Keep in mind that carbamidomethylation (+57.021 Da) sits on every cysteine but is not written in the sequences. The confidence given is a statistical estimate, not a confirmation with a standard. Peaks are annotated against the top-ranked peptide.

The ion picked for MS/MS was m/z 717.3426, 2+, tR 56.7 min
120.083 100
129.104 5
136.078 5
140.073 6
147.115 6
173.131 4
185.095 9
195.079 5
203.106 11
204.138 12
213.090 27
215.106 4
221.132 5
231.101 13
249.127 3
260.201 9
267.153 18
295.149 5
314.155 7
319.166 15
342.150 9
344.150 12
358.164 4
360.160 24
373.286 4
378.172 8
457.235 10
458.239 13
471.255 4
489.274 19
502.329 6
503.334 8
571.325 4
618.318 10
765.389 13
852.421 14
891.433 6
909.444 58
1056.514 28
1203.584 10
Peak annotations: 147.115 -> y1 +K | 204.138 -> y2 +G | 319.166 -> y3 +D | 489.274 -> y5 +GL | 618.318 -> y6 +E | 765.389 -> y7 +F | 852.421 -> y8 +S | 909.444 -> y9 +G | 1056.514 -> y10 +F | 1203.584 -> y11 +F | 231.101 -> b2 +ET | 378.172 -> b3 +F | 129.104 -> y1-H2O | 891.433 -> y9-H2O | 213.090 -> b2-H2O | 360.160 -> b3-H2O | 203.106 -> a2 | 221.132 -> internal TF-CO | 249.127 -> internal TF | 267.153 -> internal FF-CO | 295.149 -> internal FF | 120.083 -> imm F
Rank 1: ETFFGSFEGLDGK
Probability: 99%
Not ruled out: none
Molecular formula: C66H92N14O22 | Calculated monoisotopic mass: 1432.6511 Da | Intensity explained: 77% | Cleavages seen: 10 of 12 | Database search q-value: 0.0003 | Neutral mass: 1432.671 Da | Stretches of unproven order: E1-T2, G9-L10

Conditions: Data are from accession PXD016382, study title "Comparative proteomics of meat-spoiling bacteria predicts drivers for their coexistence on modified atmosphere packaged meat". Recorded for this sample: material: bacterial cells; medium: meat simulation medium; time: exponential growth phase. Proteolytic enzyme: trypsin. Spectra from Q Exactive HF-X, fragmentation method HCD.